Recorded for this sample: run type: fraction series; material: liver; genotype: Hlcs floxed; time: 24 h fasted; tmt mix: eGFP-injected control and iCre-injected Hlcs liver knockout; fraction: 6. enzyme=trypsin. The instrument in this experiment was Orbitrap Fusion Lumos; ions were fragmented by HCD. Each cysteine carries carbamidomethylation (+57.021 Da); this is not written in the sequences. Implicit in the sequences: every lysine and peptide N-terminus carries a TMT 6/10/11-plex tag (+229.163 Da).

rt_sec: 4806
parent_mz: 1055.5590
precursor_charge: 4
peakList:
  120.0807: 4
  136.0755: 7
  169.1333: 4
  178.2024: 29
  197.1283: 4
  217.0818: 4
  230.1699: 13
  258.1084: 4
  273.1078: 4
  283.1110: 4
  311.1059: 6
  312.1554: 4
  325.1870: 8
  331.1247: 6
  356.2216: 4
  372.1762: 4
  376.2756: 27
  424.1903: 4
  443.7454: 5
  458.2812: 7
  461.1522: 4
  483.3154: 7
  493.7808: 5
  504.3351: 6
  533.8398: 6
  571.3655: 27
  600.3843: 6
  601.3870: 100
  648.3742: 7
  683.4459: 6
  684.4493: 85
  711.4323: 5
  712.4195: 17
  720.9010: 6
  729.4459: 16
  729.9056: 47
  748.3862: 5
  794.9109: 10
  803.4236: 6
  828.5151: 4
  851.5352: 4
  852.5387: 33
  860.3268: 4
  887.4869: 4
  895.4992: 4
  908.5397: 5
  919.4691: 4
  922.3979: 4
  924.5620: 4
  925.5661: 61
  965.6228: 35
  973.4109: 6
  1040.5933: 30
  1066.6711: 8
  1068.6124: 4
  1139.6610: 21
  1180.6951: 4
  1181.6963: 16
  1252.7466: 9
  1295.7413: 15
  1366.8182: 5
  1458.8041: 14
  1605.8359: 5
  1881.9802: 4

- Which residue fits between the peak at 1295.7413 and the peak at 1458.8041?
  A gap of 163.0628 fits tyrosine (Y), residue mass 163.0633.

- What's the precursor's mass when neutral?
  M = (m/z − 1.00728) × 4 = 4218.207 Da.

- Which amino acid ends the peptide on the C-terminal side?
  That is lysine (K).

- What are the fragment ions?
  {"376.2756": "y1 +K", "504.3351": "y2 +Q", "601.3870": "y3 +P", "729.4459": "y4 +Q", "828.5151": "y5 +V", "925.5661": "y6 +P", "1040.5933": "y7 +D", "1139.6610": "y8 +V", "1252.7466": "y9 +I", "458.2812": "b2 +VE", "571.3655": "b3 +L", "684.4493": "b4 +L", "852.5387": "b6 +PA", "965.6228": "b7 +L", "1066.6711": "b8 +T", "1181.6963": "b9 +D", "1295.7413": "b10 +N", "1458.8041": "b11 +Y", "1605.8359": "b12 +M(ox)", "1881.9802": "b14 +YL", "711.4323": "y4-H2O", "712.4195": "y4-NH3", "908.5397": "y6-NH3", "169.1333": "int. PV-CO", "197.1283": "int. PV", "217.0818": "int. TD", "258.1084": "int. QE", "283.1110": "int. YM(ox)-CO", "311.1059": "int. YM(ox)", "312.1554": "int. VDP", "325.1870": "int. PVQ", "331.1247": "int. TDN", "424.1903": "int. M(ox)YL", "461.1522": "int. DEDT", "136.0755": "immonium Y", "230.1699": "tag ion"}

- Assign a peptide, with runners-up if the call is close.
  {"VELLPALTDNYM(ox)YLIIDEDTQEAAIVDPVQPQK": 0.99}

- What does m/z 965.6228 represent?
  m/z 965.6228 = b7; the first 7 residues (VELLPAL), charge 1+.

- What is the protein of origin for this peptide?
  Hydroxyacylglutathione hydrolase, mitochondrial (Hagh, Q99KB8), residues 52 to 84.

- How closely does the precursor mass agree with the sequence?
  The calculated value is m/z 1055.5589, and the resulting error is +0.1 ppm.

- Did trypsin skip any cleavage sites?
  No missed sites.